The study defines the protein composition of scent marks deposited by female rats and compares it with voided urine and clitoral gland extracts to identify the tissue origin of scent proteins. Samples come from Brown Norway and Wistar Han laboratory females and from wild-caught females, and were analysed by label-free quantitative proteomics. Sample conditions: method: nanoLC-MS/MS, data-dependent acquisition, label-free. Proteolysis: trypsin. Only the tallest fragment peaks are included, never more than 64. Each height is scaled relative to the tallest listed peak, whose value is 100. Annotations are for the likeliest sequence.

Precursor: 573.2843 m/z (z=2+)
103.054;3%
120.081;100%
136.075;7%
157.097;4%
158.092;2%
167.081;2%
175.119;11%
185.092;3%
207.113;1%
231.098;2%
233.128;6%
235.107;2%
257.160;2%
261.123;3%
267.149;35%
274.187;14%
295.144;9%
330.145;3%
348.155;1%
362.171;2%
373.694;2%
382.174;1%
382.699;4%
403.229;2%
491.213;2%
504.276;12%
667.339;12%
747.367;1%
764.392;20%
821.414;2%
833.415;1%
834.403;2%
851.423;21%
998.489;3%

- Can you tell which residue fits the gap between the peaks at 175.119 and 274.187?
  Peak-to-peak difference 99.068; matches valine (V), residue mass 99.068.

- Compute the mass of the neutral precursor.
  1144.554 Da, obtained as 2 × (m/z − 1.00728).

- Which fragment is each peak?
  y1 175.119 | y2 274.187 | y3 403.229 | y4 504.276 | y5 667.339 | y6 764.392 | y6(2+) 382.699 | y7 851.423 | y8 998.489 | b2 295.144 | b3 382.174 | y1-17 158.092 | y2-17 257.160 | y6-17 747.367 | y6-18(2+) 373.694 | y7-18 833.415 | y7-17 834.403 | a2 267.149 | internal-SP-28 157.097 | internal-SP-18 167.081 | internal-SP 185.092 | internal-FS-28 207.113 | internal-TE 231.098 | internal-PY-28 233.128 | internal-FS 235.107 | internal-PY 261.123 | internal-SPY-18 330.145 | internal-SPY 348.155 | internal-PYT 362.171 | internal-PYTE 491.213 | immonium F 120.081 | immonium Y 136.075

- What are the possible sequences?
  FFSPYTEVR (near certain)

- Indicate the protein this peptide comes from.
  Deoxyribonuclease-1 (Dnase1, P21704), residues 140 to 148.

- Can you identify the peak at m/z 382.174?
  m/z 382.174 represents b3, namely the first 3 residues (FFS), charge 1+.